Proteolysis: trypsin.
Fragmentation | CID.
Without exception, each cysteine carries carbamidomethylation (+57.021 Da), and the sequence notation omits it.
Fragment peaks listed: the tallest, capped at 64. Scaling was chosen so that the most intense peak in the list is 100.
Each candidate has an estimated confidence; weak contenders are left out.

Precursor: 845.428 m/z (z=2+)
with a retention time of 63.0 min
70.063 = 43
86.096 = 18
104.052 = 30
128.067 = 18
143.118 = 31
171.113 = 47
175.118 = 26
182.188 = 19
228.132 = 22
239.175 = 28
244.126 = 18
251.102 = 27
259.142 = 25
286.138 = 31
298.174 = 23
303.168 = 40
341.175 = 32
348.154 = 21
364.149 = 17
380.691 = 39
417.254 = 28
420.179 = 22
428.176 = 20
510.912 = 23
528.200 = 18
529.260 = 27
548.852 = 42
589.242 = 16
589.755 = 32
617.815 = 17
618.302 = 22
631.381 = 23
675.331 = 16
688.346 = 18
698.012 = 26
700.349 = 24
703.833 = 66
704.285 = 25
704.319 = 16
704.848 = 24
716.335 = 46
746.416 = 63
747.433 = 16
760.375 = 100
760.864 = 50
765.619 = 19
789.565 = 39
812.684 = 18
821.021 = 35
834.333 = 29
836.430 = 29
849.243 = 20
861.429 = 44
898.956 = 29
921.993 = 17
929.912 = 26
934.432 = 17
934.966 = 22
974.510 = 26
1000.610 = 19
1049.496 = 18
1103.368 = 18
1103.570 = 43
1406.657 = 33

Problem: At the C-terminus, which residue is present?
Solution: Arginine, i.e. R.

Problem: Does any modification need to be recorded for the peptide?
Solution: No, none.

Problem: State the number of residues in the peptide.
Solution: Length: 15 residues.

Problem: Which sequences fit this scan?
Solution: AVLGDMELDDTLNKR
Conf.: secure
Other possibilities: -

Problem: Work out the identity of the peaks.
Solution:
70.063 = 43 unassigned
86.096 = 18 immonium L/I
104.052 = 30 immonium M
128.067 = 18 unassigned
143.118 = 31 a2
171.113 = 47 b2
175.118 = 26 y1
182.188 = 19 unassigned
228.132 = 22 unassigned
239.175 = 28 unassigned
244.126 = 18 unassigned
251.102 = 27 unassigned
259.142 = 25 unassigned
286.138 = 31 int LGD
298.174 = 23 unassigned
303.168 = 40 unassigned
341.175 = 32 unassigned
348.154 = 21 unassigned
364.149 = 17 unassigned
380.691 = 39 unassigned
417.254 = 28 y3
420.179 = 22 unassigned
428.176 = 20 unassigned
510.912 = 23 unassigned
528.200 = 18 unassigned
529.260 = 27 unassigned
548.852 = 42 unassigned
589.242 = 16 unassigned
589.755 = 32 unassigned
617.815 = 17 y10++
618.302 = 22 unassigned
631.381 = 23 y5
675.331 = 16 y11++
688.346 = 18 unassigned
698.012 = 26 unassigned
700.349 = 24 unassigned
703.833 = 66 y12++
704.285 = 25 unassigned
704.319 = 16 unassigned
704.848 = 24 unassigned
716.335 = 46 b7
746.416 = 63 y6
747.433 = 16 unassigned
760.375 = 100 y13++
760.864 = 50 unassigned
765.619 = 19 unassigned
789.565 = 39 unassigned
812.684 = 18 unassigned
821.021 = 35 unassigned
834.333 = 29 unassigned
836.430 = 29 prec-H2O++
849.243 = 20 unassigned
861.429 = 44 y7
898.956 = 29 unassigned
921.993 = 17 unassigned
929.912 = 26 unassigned
934.432 = 17 unassigned
934.966 = 22 unassigned
974.510 = 26 y8
1000.610 = 19 unassigned
1049.496 = 18 unassigned
1103.368 = 18 unassigned
1103.570 = 43 y9
1406.657 = 33 y12

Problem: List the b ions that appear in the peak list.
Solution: b2 and b7.

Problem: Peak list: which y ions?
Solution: y1, y3, y5, y6, y7, y8, y9, y10, y11, y12 and y13.

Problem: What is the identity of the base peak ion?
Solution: Peak m/z 760.375 -> y13++: the last 13 residues (LGDMELDDTLNKR), charge 2+.